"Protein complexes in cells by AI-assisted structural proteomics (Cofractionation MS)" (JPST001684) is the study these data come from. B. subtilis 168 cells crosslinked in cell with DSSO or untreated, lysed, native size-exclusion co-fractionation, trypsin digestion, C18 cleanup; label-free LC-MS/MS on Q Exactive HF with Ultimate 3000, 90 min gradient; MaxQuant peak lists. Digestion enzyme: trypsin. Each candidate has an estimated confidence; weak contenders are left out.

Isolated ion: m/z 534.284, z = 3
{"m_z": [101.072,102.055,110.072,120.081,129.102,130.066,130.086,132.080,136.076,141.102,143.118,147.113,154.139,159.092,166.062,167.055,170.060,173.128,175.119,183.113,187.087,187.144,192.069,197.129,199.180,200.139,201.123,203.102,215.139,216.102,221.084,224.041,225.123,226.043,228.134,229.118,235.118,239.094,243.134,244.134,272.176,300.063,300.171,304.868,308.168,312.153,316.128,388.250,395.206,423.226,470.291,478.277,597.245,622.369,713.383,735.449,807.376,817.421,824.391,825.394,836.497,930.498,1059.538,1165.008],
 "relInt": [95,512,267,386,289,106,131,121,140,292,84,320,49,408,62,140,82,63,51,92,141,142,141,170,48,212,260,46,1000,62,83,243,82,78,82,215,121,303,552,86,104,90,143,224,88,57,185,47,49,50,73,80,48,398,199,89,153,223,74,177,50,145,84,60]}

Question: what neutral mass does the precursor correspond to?
The expression (m/z − 1.00728) × 3 evaluates to 1599.830 Da.

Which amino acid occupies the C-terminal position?
Lysine, K.

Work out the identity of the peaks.
147.11 -> y1 +K, 423.23 -> y3 +FE, 817.42 -> y7, 930.50 -> y8 +I, 1059.54 -> y9 +E, 243.13 -> b2 +LE, 129.10 -> y1-H2O, 130.09 -> y1-NH3, 130.07 -> y2-NH3^2, 225.12 -> b2-H2O, 215.14 -> a2, 395.21 -> internal-GSLH, 102.06 -> Imm-E, 110.07 -> Imm-H, 120.08 -> Imm-F, 159.09 -> Imm-W

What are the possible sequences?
{"LELWEIGSLHFEK": 0.99}